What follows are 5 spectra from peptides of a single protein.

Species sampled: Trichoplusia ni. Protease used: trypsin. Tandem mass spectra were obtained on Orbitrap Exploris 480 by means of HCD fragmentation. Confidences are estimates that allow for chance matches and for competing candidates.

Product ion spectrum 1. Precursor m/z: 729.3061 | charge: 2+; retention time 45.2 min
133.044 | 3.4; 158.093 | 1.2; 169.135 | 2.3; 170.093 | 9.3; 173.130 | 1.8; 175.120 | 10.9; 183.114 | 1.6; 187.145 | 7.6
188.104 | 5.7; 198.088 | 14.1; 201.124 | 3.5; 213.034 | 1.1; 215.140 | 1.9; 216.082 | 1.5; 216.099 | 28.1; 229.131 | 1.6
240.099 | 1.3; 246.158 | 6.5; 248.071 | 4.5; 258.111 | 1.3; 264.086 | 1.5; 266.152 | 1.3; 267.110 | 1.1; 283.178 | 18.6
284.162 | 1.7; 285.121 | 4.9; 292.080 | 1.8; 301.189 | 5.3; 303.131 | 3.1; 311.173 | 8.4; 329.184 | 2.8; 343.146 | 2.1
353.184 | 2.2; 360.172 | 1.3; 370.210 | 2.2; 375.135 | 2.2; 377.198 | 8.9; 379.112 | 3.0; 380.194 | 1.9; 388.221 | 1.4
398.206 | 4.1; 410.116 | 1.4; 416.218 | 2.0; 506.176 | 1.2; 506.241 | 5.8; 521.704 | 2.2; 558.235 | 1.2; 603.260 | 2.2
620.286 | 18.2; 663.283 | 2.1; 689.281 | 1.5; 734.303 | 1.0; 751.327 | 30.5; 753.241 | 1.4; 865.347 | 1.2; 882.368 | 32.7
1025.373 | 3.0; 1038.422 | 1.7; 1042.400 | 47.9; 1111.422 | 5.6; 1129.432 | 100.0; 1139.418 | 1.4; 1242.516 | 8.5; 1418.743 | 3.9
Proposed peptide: GGTLSC[+57.0215]MMNEMAR, secure, 99%
Fragment matches: imm(C(cam)) = 133.04 | y1-17 = 158.09 | internal LS-28 = 173.13 | y1 = 175.12 | internal LS-18 = 183.11 | internal TL-28 = 187.15 | a3 = 188.10 | b3-18 = 198.09 | internal LS = 201.12 | internal TL = 215.14 | b3 = 216.10 | y2-17 = 229.13 | y2 = 246.16 | internal SC[+57.0215] = 248.07 | internal C[+57.0215]M-28 = 264.09 | internal C[+57.0215]M = 292.08 | a4 = 301.19 | b4-18 = 311.17 | b4 = 329.18 | y3-17 = 360.17 | internal MNE = 375.14 | y3 = 377.20 | internal SC[+57.0215]M = 379.11 | a5 = 388.22 | b5-18 = 398.21 | b5 = 416.22 | internal MMNE = 506.18 | y4 = 506.24 | y8^2+ = 521.70 | b6-18 = 558.24 | y5-17 = 603.26 | y5 = 620.29 | y11-18^2+ = 663.28 | b7-18 = 689.28 | y6-17 = 734.30 | y6 = 751.33 | y7-17 = 865.35 | y7 = 882.37 | y8-17 = 1025.37 | y8 = 1042.40 | y9-18 = 1111.42 | y9 = 1129.43 | y10 = 1242.52

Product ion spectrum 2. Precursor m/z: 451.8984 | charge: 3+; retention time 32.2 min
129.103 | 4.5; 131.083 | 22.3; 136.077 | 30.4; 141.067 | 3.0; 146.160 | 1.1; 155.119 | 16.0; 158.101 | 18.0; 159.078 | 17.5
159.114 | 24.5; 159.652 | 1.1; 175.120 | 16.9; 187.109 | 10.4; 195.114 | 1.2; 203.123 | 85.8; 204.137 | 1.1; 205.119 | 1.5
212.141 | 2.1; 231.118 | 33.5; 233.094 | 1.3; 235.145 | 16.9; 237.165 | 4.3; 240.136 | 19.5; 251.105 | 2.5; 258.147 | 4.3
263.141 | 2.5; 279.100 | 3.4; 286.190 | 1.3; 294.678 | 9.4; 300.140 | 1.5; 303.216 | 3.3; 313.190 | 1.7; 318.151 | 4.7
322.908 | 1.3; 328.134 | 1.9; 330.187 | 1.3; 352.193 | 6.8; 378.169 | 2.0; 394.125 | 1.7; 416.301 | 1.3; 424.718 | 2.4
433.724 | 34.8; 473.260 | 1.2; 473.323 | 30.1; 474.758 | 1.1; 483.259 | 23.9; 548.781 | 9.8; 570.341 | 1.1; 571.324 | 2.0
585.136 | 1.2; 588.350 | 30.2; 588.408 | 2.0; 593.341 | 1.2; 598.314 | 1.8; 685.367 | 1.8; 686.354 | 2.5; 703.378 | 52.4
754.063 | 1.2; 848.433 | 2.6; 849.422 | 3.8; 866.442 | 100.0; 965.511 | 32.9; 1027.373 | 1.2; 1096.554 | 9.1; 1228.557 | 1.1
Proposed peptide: ASVMVYDDGLKR, secure, 99%
Fragment matches: a2 = 131.08 | imm(Y) = 136.08 | b2-18 = 141.07 | b2 = 159.08 | internal SV-28 = 159.11 | y1 = 175.12 | internal SV = 187.11 | internal VM-28 = 203.12 | internal VM = 231.12 | internal VY-28 = 235.15 | y4^2+ = 237.17 | b3-18 = 240.14 | internal YD-28 = 251.11 | b3 = 258.15 | internal VY = 263.14 | internal YD = 279.10 | y2-17 = 286.19 | y5^2+ = 294.68 | internal SVM-18 = 300.14 | y2 = 303.22 | internal SVM = 318.15 | internal VMV = 330.19 | y6^2+ = 352.19 | internal VYD = 378.17 | internal YDD = 394.13 | y3 = 416.30 | y7-18^2+ = 424.72 | y7^2+ = 433.72 | y4 = 473.32 | y8^2+ = 483.26 | y9^2+ = 548.78 | y5-18 = 570.34 | y5-17 = 571.32 | y5 = 588.35 | y10^2+ = 598.31 | y6-18 = 685.37 | y6-17 = 686.35 | y6 = 703.38 | y7-18 = 848.43 | y7-17 = 849.42 | y7 = 866.44 | y8 = 965.51 | y9 = 1096.55

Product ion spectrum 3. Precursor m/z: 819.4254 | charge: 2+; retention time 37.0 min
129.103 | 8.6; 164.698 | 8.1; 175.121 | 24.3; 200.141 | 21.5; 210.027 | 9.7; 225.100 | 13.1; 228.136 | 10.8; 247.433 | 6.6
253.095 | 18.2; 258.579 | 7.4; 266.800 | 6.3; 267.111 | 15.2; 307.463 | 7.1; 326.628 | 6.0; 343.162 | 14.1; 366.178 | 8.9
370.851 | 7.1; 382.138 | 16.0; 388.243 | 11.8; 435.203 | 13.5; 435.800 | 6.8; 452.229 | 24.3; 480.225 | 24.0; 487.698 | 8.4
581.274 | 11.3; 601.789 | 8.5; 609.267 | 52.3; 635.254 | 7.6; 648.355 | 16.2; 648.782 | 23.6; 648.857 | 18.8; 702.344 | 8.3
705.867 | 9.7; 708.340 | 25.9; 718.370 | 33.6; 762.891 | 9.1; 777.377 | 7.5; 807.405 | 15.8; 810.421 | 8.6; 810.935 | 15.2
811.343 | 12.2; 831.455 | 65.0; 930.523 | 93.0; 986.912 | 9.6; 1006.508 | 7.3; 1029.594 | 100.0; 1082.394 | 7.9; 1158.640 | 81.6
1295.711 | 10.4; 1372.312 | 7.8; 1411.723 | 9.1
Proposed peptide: LNDHEVVINC[+57.0215]GIVR, secure, 99%
Fragment matches: y1 = 175.12 | a2 = 200.14 | internal DH-28 = 225.10 | b2 = 228.14 | internal DH = 253.10 | internal HE = 267.11 | b3 = 343.16 | internal HEV = 366.18 | internal DHE = 382.14 | b8-17^2+ = 452.23 | b4 = 480.23 | a5 = 581.27 | b5 = 609.27 | y11^2+ = 648.36 | y11^2+ 13C = 648.86 | y12^2+ = 705.87 | b6 = 708.34 | y6 = 718.37 | y13^2+ = 762.89 | b7 = 807.41 | precursor-18^2+ = 810.42 | y7 = 831.46 | y8 = 930.52 | y9 = 1029.59 | y10 = 1158.64 | y11 = 1295.71

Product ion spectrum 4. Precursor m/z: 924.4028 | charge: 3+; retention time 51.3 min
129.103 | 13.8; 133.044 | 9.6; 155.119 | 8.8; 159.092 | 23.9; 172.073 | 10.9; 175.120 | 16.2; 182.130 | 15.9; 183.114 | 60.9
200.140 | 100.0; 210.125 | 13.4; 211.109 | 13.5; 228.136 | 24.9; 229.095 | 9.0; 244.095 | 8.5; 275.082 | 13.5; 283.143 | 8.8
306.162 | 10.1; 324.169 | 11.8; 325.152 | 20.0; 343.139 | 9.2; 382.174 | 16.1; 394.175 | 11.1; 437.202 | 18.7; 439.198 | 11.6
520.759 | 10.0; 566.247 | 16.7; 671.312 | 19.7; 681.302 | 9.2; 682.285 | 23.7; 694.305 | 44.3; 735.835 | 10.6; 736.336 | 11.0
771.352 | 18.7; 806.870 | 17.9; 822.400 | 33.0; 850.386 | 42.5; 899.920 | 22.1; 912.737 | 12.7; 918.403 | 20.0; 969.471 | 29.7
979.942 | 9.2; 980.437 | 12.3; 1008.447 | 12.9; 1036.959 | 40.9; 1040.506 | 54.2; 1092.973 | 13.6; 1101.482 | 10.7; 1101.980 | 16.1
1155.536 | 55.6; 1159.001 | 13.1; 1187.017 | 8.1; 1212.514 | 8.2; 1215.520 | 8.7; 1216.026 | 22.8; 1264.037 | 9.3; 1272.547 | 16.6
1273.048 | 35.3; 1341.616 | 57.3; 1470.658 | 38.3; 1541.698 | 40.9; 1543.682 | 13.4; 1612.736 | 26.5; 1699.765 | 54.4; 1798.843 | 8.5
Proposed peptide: QVNGGNEGGC[+57.0215]VSAAEWDAFKQEMMR, secure, 99%
Fragment matches: imm(C(cam)) = 133.04 | imm(W) = 159.09 | internal NG = 172.07 | y1 = 175.12 | a2 = 200.14 | b2-18 = 210.13 | b2-17 = 211.11 | b2 = 228.14 | internal NGG = 229.10 | internal NE = 244.10 | internal GGC[+57.0215] = 275.08 | y2 = 306.16 | b3-18 = 324.17 | b3-17 = 325.15 | internal NGGN = 343.14 | b4-17 = 382.17 | y3 = 437.20 | b5-17 = 439.20 | y8^2+ = 520.76 | y4 = 566.25 | y10^2+ = 671.31 | b7-18 = 681.30 | b7-17 = 682.29 | y5 = 694.31 | y11^2+ = 735.84 | y11^2+ 13C = 736.34 | y12^2+ = 771.35 | y13^2+ = 806.87 | y6 = 822.40 | y14^2+ = 850.39 | y15^2+ = 899.92 | precursor-18^3+ = 918.40 | y7 = 969.47 | y16^2+ = 979.94 | y16^2+ 13C = 980.44 | y17^2+ = 1008.45 | y18^2+ = 1036.96 | y8 = 1040.51 | y19-17^2+ = 1092.97 | y19^2+ = 1101.48 | y19^2+ 13C = 1101.98 | y9 = 1155.54 | b22-18^2+ = 1159.00 | y21^2+ = 1187.02 | b13-18 = 1212.51 | y22^2+ = 1215.52 | y22^2+ 13C = 1216.03 | y23-17^2+ = 1264.04 | y23^2+ = 1272.55 | y23^2+ 13C = 1273.05 | y10 = 1341.62 | y11 = 1470.66 | y12 = 1541.70 | y13 = 1612.74 | y14 = 1699.77 | y15 = 1798.84

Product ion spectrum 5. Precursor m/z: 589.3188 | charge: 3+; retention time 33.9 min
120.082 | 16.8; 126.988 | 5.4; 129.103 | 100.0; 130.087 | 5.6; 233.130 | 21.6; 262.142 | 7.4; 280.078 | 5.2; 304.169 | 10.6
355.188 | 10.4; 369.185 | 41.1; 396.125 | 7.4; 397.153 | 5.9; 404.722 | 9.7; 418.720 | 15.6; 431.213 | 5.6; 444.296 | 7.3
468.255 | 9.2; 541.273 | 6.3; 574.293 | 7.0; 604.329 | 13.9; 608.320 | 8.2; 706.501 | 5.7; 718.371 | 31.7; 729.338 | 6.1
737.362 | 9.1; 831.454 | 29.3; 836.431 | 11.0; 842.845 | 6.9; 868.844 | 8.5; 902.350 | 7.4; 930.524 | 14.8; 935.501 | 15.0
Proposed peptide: KLNDHEVVINC[+57.0215]GIVR, secure, 99%
Fragment matches: b6^2+ = 369.19 | b7^2+ = 418.72 | y4 = 444.30 | b8^2+ = 468.26 | y5 = 604.33 | b5 = 608.32 | y6 = 718.37 | b6 = 737.36 | y7 = 831.45 | b7 = 836.43 | y8 = 930.52 | b8 = 935.50

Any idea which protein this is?
Protein enabled (LOC113505047, A0A7E5WRE6).

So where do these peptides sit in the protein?
ASVMVYDDGLKR (49-60), KLNDHEVVINCGIVR (90-104), LNDHEVVINCGIVR (91-104), GGTLSCMMNEMAR (408-420), QVNGGNEGGCVSAAEWDAFKQEMMR (499-523).

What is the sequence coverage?
65 of 547 residues, which is 12%.